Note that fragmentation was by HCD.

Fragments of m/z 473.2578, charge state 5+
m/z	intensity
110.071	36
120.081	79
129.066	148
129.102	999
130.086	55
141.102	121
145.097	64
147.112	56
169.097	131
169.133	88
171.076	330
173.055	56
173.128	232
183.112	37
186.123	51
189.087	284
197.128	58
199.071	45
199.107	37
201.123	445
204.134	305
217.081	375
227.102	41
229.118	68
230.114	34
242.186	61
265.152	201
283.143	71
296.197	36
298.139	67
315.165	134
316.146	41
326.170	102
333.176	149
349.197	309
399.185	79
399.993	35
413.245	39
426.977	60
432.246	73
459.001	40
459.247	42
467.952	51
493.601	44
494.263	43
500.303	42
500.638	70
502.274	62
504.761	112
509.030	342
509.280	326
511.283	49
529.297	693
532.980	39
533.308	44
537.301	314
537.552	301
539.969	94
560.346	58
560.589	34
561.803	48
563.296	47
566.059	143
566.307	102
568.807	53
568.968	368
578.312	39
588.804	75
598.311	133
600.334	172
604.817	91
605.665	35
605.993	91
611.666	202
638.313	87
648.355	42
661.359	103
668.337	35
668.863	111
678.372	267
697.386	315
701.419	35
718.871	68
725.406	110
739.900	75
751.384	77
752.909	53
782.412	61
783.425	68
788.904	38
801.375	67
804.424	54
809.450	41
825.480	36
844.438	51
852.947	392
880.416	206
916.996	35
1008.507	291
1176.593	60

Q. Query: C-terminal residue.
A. It is lysine (K).

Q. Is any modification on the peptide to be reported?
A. No, there is none to report.

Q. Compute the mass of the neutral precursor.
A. 2361.253 Da, the result of (m/z minus 1.00728) times 5.

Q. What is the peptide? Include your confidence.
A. TDISIKPEGVREPDKPAPVEGK
How sure: almost certain
Alternatives: none

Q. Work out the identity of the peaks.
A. 129.102 y1-H2O+, 130.086 y1-NH3+, 147.112 y1+, 186.123 y2-H2O+, 189.087 a2+, 199.071 b2-H2O+, 204.134 y2+, 217.081 b2+, 265.152 y5++, 315.165 y3-H2O+, 316.146 y3-NH3+, 326.170 internal-PVE, 333.176 y3+, 349.197 y7++, 399.185 b4-H2O+, 413.245 y8++, 432.246 y4+, 493.601 y14+++, 494.263 internal-PAPVE, 511.283 y5-H2O+, 529.297 y5+, 568.968 y16+++, 600.334 y6+, 611.666 y17+++, 668.337 internal-PEGVRE, 678.372 y19+++, 697.386 y7+, 739.900 y14++, 804.424 y15++, 825.480 y8+, 844.438 y16-NH3++, 852.947 y16++, 916.996 y17++

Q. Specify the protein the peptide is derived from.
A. Reticulon-1 (RTN1, Q16799), residues 227 to 248.

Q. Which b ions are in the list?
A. b2.

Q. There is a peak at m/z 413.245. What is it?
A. That's y8++ at m/z 413.245, in other words the last 8 residues (KPAPVEGK), charge 2+.